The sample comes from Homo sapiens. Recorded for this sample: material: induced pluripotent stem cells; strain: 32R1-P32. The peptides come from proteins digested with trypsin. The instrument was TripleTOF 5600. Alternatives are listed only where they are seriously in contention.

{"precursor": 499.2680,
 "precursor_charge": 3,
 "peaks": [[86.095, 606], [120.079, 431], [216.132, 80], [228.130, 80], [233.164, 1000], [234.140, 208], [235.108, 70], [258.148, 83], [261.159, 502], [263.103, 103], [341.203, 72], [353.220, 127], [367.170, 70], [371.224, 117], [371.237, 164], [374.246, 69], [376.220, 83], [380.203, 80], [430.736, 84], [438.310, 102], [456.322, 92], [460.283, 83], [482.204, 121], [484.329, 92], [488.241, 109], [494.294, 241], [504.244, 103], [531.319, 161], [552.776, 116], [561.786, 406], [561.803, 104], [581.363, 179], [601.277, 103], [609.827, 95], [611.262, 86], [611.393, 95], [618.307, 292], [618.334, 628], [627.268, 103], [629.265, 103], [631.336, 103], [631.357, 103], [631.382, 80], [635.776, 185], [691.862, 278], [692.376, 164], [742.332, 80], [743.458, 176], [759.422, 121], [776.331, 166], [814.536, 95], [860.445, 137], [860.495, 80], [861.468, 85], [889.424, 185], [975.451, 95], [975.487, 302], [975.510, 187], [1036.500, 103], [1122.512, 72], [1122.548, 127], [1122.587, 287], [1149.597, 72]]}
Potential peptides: {"IFLFDTQHFISK": "confident"}
Modified residues: none
Calculated mass: 1494.7871 Da
Error: -3.3 ppm
Intensity explained: 54%
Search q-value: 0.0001
Protein match: HEAT repeat-containing protein 1 (HEATR1, Q9H583)
Residues: 2002-2013
Protein's organism: Homo sapiens
Neutral mass: 1494.782 Da
Ions assigned: 234.140 = y(2) | 494.294 = y(4) | 631.357 = y(5) | 759.422 = y(6) | 430.736 = y(7)^2 | 975.487 = y(8) | 488.241 = y(8)^2 | 1122.548 = y(9) | 561.786 = y(9)^2 | 618.334 = y(10)^2 | 691.862 = y(11)^2 | 261.159 = b(2) | 374.246 = b(3) | 216.132 = y(2)-H2O | 552.776 = y(9)-H2O^2 | 233.164 = a(2) | 235.108 = int(FD-CO) | 263.103 = int(FD) | 367.170 = int(TQH) | 482.204 = int(DTQH) | 86.095 = immonium L/I | 120.079 = immonium F